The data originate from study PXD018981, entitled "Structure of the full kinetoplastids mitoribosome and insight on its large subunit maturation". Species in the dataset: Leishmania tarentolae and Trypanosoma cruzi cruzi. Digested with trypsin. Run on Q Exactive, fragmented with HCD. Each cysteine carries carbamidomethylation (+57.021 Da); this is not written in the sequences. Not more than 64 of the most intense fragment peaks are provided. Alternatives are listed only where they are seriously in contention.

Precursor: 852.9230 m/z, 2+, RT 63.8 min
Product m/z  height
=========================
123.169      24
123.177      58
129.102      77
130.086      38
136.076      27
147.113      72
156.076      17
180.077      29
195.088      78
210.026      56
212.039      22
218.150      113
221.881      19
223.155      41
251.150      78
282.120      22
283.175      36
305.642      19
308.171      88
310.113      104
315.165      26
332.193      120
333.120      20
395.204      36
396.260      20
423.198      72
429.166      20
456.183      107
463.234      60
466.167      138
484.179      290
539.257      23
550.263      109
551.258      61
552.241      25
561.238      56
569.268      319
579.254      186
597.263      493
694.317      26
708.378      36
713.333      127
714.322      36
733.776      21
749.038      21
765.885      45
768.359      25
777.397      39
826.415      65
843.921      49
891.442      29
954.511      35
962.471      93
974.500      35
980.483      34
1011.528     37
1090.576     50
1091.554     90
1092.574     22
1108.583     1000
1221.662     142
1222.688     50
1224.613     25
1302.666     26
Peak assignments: 147.113 -> y1 +K, 218.150 -> y2 +A, 332.193 -> y3 +N, 463.234 -> y4 +M, 550.263 -> y5 +S, 713.333 -> y6 +Y, 826.415 -> y7 +I, 954.511 -> y8 +K, 1011.528 -> y9 +G, 1108.583 -> y10 +P, 1221.662 -> y11 +L, 708.378 -> y13(2+) +GH, 765.885 -> y14(2+) +N[Deamidated], 484.179 -> b5, 597.263 -> b6 +L, 694.317 -> b7 +P, 129.102 -> y1-H2O, 130.086 -> y1-NH3, 315.165 -> y3-NH3, 1090.576 -> y10-H2O, 1091.554 -> y10-NH3, 466.167 -> b5-H2O, 579.254 -> b6-H2O, 974.500 -> b10-H2O, 1224.613 -> b12-H2O, 456.183 -> a5, 569.268 -> a6, 843.921 -> prec-H2O(2+), 195.088 -> internal GH, 223.155 -> internal HL-CO, 251.150 -> internal HL, 283.175 -> internal PGK, 308.171 -> internal GHL, 310.113 -> internal N[Deamidated]GH, 396.260 -> internal LPGK, 423.198 -> internal N[Deamidated]GHL, 136.076 -> Imm-Y
Rank 1: SSN[Deamidated]GHLPGKIYSMNAK 0.98
Molecular formula: C73H117N21O24S
Cleavages seen: 13 of 15
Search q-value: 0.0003
Source protein: Uncharacterized protein (LtaPh_0805500, A0A640KEM1)
Location: 199-214
Species: Leishmania tarentolae
Observed mass: 1703.831 Da
Residues the ladder does not order: G4-H5